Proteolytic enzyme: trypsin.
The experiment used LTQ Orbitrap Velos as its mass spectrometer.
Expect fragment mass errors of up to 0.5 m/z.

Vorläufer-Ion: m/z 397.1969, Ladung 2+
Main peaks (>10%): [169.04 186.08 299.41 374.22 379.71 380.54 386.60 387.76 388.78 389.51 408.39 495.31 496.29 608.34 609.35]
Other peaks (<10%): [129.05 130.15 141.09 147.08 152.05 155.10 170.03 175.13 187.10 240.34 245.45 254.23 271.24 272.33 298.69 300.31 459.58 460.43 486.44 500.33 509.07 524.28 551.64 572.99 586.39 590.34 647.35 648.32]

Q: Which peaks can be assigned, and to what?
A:
m/z 147.08: y1
m/z 408.39: y4
m/z 495.31: y5
m/z 608.34: y6
m/z 186.08: b2
m/z 299.41: b3
m/z 647.35: b7
m/z 129.05: y1-H2O
m/z 169.04: b2-NH3
m/z 271.24: a3
m/z 496.29: y5 13C
m/z 609.35: y6 13C

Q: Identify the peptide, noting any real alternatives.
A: GQISGGM(+15.99)K, probability 99%

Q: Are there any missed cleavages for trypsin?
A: No missed cleavages.